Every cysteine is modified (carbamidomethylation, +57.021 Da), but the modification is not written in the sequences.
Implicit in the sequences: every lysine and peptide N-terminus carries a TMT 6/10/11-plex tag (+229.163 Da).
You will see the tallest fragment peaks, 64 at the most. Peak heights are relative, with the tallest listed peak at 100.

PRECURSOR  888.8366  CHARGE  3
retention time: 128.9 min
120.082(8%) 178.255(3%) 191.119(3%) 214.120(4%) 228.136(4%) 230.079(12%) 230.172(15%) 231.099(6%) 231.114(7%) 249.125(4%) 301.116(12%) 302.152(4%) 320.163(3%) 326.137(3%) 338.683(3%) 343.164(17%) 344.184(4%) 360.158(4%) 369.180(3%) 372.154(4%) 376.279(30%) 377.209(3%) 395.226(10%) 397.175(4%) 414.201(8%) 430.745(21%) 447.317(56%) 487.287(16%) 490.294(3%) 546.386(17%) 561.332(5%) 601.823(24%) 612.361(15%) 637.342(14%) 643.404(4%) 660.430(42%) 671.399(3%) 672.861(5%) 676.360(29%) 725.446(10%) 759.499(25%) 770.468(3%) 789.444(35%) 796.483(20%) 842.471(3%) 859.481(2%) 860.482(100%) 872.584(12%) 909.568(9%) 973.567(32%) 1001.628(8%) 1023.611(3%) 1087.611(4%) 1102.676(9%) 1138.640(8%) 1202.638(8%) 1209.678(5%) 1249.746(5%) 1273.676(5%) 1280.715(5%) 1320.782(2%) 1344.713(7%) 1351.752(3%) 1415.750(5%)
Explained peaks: b6 = 860.48 | y2 = 447.32 | y4 = 660.43 | b5 = 789.44 | b7 = 973.57 | y1 = 376.28 | b4 = 676.36 | y5 = 759.50 | b6-CH4SO = 796.48 | y3 = 546.39 | int(IND) = 343.16 | b4-CH4SO = 612.36 | cleaved tag = 230.17 | y6 = 872.58 | int(NDA) = 301.12 | int(ND) = 230.08 | b5-CH4SO = 725.45 | b7-CH4SO = 909.57 | y8 = 1102.68 | b9-CH4SO = 1138.64 | b9 = 1202.64 | y7 = 1001.63 | imm F = 120.08 | int(AIND) = 414.20 | int(FT-H2O) = 231.11 | b11 = 1344.71 | int(TE) = 231.10 | b10 = 1273.68 | b3 = 561.33 | b11-CH4SO = 1280.72 | b10-CH4SO = 1209.68 | y9 = 1249.75 | b12 = 1415.75 | int(VN) = 214.12 | b8 = 1087.61 | int(AFT-H2O) = 302.15 | int(TEL) = 344.18 | int(NDAA) = 372.15 | int(IN) = 228.14 | y4-NH3 = 643.40 | int(FT) = 249.13 | b8-CH4SO = 1023.61 | b12-CH4SO = 1351.75 | b2 = 490.29 | b1 = 377.21 | b6-H2O = 842.47 | int(AFT) = 320.16 | y10 = 1320.78
Potential peptides: {"M(ox)LADLAINDAAAFTELVNVAK": "near certain"}
Molecular formula: C113[13C]8H200N26[15N]2O36S
Calculated monoisotopic mass: 2663.4610 Da
Explained intensity: 84%
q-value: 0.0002
Source protein: Large ribosomal subunit protein bL20 (rplT, B8FZK2)
Order not shown by the fragments: none

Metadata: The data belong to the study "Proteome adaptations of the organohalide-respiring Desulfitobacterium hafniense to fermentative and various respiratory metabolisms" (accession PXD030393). The sample was obtained from Desulfitobacterium hafniense DCB-2. Sample conditions: strain: DCB-2; material: cells; extract: OFF-Gel peptide fraction; fraction: 01. Protein cleavage by trypsin. Spectra were recorded on Orbitrap Fusion Lumos using HCD fragmentation.